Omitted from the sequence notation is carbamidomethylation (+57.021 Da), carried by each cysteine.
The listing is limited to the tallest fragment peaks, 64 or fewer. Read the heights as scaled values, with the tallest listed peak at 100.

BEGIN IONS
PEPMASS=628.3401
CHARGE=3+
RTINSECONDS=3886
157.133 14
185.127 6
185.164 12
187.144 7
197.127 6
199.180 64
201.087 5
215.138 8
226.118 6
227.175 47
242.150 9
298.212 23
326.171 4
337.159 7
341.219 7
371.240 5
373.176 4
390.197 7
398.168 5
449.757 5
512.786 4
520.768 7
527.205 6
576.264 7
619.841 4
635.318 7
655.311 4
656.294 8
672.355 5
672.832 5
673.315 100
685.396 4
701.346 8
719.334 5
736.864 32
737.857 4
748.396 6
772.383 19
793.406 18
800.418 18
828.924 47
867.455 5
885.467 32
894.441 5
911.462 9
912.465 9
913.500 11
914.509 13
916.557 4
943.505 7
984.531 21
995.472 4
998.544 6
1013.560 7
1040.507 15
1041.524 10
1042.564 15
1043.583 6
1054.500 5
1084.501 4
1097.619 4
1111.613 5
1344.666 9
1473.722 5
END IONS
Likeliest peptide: ILAIGASEDKLVPADNEK
Certainty: very high, 99%
Elemental formula: C82H139N21O29
Share of listed intensity explained: 62%
Protein's organism: Homo sapiens
Specificity: one end was not made by the enzyme
What each peak is:
- 157.133: int(LA-CO)
- 185.127: int(LA)
- 197.127: int(VP)
- 199.180: a2
- 227.175: b2
- 242.150: int(AIG)
- 298.212: b3
- 337.159: y6++
- 390.197: y3
- 398.168: int(PADN)
- 527.205: int(PADNE)
- 576.264: y5
- 656.294: y6-NH3
- 672.832: y12++
- 673.315: y6
- 736.864: y14++
- 772.383: y7
- 793.406: y15++
- 828.924: y16++
- 867.455: y8-H2O
- 885.467: y8
- 998.544: b10
- 1013.560: y9
- 1344.666: y12

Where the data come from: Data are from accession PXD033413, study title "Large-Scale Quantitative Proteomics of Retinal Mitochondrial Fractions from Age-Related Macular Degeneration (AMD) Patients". The origin of the sample is Homo sapiens. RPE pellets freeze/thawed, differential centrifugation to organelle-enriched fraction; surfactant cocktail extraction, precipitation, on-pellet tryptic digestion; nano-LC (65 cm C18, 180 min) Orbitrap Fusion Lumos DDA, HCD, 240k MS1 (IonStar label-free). Experimental condition: material: retinal pigment epithelium, organelle-enriched fraction; clinical group: no AMD (Minnesota Grading System stage 1). The enzyme used for digestion was trypsin. Analysis was carried out on Orbitrap Fusion Lumos.